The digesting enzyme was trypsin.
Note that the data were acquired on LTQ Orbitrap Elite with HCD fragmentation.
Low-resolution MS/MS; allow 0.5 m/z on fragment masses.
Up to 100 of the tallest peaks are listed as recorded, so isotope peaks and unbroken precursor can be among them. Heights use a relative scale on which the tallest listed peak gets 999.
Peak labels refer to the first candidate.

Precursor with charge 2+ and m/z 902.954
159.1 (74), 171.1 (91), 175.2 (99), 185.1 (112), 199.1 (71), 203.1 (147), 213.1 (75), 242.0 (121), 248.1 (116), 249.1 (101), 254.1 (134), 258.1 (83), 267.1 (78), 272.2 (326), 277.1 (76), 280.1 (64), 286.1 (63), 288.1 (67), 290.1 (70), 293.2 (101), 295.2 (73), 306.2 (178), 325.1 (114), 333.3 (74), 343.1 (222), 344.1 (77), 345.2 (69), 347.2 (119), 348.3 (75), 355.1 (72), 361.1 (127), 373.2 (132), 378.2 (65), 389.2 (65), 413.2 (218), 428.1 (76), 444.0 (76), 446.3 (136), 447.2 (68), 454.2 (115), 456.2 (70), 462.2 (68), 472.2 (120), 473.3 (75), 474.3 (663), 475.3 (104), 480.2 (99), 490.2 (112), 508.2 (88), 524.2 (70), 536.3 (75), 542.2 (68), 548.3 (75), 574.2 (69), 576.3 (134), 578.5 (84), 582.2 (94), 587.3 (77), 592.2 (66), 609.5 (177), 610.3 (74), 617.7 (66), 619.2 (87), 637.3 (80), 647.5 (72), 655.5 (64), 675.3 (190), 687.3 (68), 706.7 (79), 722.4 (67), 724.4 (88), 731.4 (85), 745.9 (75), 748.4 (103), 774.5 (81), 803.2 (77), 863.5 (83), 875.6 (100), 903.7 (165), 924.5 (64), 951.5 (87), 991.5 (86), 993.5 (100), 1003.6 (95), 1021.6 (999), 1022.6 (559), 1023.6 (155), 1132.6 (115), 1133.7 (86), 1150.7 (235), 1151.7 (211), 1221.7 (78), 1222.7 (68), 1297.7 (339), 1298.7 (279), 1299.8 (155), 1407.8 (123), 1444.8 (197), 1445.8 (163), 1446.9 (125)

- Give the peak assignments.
  1021.6  y9+
1022.6  y9+ 13C
1297.7  y11+
272.2  b3-H2O+
1298.7  y11+ 13C
1150.7  y10+
343.1  b4-H2O+
1151.7  y10+ 13C
1444.8  y12+
609.5  y5+
1445.8  y12+ 13C
203.1  b2+
446.3  y4+
361.1  b4+
347.2  y3+
248.1  y2+
1132.6  y10-H2O+
185.1  b2-H2O+
490.2  b5-H2O+
480.2  a5+
175.2  a2+
1003.6  y9-H2O+
508.2  b5+
724.4  y6+
1133.7  y10-H2O+ 13C
863.5  b8-H2O+
637.3  b6-H2O+
610.3  y5+ 13C
333.3  a4+
290.1  b3+
655.5  b6+
924.5  y8+

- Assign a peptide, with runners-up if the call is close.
  TTSAFFEPSLDYVVTK, probability 0.99

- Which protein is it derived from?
  Carbamoyl phosphate synthase large chain (carB, B8I8A8, Ruminiclostridium cellulolyticum), residues 341 to 356.

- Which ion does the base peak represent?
  m/z 1021.6 = y9+; the last 9 residues (PSLDYVVTK), charge 1+.